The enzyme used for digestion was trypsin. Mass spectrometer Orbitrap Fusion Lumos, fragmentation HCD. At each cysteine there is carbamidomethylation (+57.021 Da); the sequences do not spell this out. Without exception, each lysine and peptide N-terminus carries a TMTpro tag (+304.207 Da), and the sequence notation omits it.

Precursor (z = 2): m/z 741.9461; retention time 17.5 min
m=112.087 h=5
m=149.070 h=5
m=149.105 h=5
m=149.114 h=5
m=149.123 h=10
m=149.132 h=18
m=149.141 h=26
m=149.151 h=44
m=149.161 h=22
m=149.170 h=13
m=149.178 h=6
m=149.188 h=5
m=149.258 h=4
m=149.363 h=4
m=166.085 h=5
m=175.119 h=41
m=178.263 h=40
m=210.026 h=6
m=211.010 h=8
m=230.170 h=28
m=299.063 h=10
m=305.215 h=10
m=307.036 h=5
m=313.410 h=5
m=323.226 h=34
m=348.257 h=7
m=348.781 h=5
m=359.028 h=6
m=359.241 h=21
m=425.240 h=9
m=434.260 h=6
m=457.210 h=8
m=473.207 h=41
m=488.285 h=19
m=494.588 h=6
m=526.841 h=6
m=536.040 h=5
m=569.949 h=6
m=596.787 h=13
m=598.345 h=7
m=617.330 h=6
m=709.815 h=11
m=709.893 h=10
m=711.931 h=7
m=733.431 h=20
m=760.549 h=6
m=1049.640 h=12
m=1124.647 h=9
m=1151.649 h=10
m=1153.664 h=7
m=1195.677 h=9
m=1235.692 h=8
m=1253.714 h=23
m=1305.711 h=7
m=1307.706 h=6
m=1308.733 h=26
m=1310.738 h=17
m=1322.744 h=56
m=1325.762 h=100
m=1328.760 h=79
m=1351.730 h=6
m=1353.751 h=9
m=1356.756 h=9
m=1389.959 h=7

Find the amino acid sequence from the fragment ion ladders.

A neutral mass of 1481.878 Da follows from the precursor at m/z 741.9461 with charge 2+.

The y ladder begins at 19.018 (water plus a proton) and is read from the C-terminus:
y1 175.119: +156.101 = R
y3 359.241: +184.122 = a gap that fits A + L/I (order open)
y4 488.285: +129.044 = E
y5 617.330: +129.045 = E
y6 1049.640: +432.310 = K(+304.21)
Step from the final y ion to the whole peptide (MH+): 433.24 = E with the terminal +304.21

b series read N-terminus first; origin at a proton (1.007):
b1 434.260: +433.253 = E with the terminal +304.21
b(n) 1124.647: +690.387 = unidentified residues
b(n) 1195.677: +71.030 = A
Beyond the last b ion, up to the whole peptide (MH+, less water): 269.20 = a gap that fits L/I + R (order open)

Given the precursor mass, the b ion at 1195.677 and the y ion at 175.119 break bonds that are 113.10 apart: L/I

The assignment is EKEEAIR, and calculation gives its mass as 1481.870 Da. The ladders do not distinguish L from I.

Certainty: confident
Marked peaks: Imm-R-17 = 112.087, y1 = 175.119, intact tag = 305.215, y3 = 359.241, b1 = 434.260, y4 = 488.285, b5^2 = 598.345, y5 = 617.330, prec-17^2 = 733.431, y6 = 1049.640, b4 = 1124.647, b5 = 1195.677